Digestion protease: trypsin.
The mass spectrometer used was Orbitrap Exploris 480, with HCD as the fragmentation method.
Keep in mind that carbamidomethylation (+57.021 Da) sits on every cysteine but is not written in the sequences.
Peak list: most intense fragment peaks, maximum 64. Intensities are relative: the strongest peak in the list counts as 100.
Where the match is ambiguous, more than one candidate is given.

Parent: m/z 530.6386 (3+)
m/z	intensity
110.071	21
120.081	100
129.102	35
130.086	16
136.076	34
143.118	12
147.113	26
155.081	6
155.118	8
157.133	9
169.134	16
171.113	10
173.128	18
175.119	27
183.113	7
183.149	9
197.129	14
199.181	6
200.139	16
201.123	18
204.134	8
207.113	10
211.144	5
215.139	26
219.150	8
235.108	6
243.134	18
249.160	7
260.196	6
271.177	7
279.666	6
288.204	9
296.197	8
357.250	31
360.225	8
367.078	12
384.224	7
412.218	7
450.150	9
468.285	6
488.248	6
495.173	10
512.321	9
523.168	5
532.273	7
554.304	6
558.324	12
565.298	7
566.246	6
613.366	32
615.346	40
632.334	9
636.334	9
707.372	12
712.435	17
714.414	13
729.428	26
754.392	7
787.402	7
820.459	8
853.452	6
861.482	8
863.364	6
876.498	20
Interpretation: KPVGSFIFVGPTGVGK
Certainty: very likely
Modifications: none
Explained intensity: 38%
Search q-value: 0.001
Neutral mass: 1588.894 Da
Peak identities:
120.081 → immonium F
615.346 → y(7)
129.102 → y(1)-18
147.113 → y(1)
729.428 → b(7)
876.498 → b(8)
130.086 → y(1)-17
714.414 → y(8)
558.324 → y(6)
204.134 → y(2)
861.482 → y(9)
360.225 → y(4)
183.113 → b(4)-17(2+)
412.218 → internal PTGVG
488.248 → internal PVGSF
279.666 → y(6)(2+)